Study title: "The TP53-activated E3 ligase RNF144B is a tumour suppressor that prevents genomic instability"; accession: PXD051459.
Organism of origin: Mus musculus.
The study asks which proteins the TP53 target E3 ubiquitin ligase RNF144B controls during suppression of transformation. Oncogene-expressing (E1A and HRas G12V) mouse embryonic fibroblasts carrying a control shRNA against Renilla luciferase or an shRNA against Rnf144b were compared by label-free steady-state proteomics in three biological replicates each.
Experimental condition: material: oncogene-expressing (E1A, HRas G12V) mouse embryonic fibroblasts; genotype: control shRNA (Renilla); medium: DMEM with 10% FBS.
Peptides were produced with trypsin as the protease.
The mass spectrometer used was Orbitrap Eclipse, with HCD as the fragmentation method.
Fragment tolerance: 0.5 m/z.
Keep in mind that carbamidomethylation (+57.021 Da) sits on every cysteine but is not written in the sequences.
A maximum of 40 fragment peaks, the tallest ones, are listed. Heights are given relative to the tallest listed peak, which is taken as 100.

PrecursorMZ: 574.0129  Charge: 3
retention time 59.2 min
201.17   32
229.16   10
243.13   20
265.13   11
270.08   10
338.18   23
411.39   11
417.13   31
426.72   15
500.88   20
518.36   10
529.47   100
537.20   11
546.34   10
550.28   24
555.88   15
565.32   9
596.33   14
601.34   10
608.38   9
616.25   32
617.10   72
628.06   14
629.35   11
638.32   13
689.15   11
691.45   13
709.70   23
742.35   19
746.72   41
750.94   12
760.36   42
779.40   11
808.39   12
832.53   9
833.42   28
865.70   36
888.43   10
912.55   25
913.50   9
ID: ARPLVATVGLNVPASVR
Estimated probability: 99%
Other candidates: none
Calculated mass: 1719.0155 Da; Matched intensity: 34%; Bond coverage: 7 of 16; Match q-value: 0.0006; Protein match: Cytochrome b-c1 complex subunit Rieske, mitochondrial (Uqcrfs1, Q9CR68); Taxon: Mus musculus; Observed mass: 1719.017 Da; Cleavage: one end was not made by the enzyme; Order not shown by the fragments: A1-R2, P3-V5, T7-V8, N11-V12, P13-R17
Peak assignments: y5 529.47, y7 742.35, y9 912.55, y15^2+ 746.72, b5 537.20, b6 608.38, b8 808.39, b9 865.70, b12^2+ 596.33, b7-H2O 691.45, y9 isotope 913.50